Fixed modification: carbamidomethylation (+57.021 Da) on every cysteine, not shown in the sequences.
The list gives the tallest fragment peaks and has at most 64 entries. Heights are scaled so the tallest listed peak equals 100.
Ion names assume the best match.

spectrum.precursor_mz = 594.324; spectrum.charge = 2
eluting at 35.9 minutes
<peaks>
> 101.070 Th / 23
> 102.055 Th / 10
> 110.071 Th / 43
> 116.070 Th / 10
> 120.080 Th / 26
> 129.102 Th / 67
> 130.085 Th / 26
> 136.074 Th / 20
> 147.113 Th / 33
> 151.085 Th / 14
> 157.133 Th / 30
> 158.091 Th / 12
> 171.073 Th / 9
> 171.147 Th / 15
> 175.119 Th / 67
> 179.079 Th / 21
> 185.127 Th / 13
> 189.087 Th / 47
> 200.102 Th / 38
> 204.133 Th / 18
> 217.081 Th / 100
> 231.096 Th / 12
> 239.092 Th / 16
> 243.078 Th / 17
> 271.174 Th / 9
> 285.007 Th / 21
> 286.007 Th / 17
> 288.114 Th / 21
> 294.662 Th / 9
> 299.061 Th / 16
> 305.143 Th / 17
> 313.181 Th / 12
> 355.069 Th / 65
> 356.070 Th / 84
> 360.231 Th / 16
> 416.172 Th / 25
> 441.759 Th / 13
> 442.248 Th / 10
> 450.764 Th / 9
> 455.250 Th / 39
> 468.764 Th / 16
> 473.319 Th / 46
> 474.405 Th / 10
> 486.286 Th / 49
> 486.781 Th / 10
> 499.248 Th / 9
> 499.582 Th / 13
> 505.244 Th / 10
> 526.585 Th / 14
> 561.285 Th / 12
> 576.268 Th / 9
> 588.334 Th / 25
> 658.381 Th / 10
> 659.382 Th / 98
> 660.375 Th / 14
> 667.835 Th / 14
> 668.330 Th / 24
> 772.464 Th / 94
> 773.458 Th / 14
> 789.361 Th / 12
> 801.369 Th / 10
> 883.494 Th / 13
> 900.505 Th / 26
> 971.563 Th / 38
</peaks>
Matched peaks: y1 175.119 | y3 360.231 | y4 473.319 | y6 659.382 | y7 772.464 | y8 2+ 450.764 | y9 971.563 | y9 2+ 486.286 | b2 217.081 | b3 288.114 | b4 416.172 | y1-NH3 158.091 | y8-NH3 883.494 | y8-H2O 2+ 441.759 | y8-NH3 2+ 442.248 | a2 189.087 | immonium Q 101.070 | immonium E 102.055
Leading candidate: SEAQLADIGKR (confidence 0.99)
Mods: none
Chemical formula: C49H86N16O18
Cleavages seen: 7 of 10
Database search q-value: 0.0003
Residues the ladder does not order: S1-E2, A6-D7, G9-K10

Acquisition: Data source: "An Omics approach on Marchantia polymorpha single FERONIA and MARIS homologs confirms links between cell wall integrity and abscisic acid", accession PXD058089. Derived from Marchantia polymorpha. Conditions of this sample: run type: fraction series; material: thallus with rhizoids; pooled conditions: Tak-1, Tak-2, Mpfer-1, Mpmri-1; extract: strong cation exchange fractionation; fraction: SCX fraction 8. The protease here was trypsin. Fragment spectra were generated by HCD and measured on Q Exactive Plus.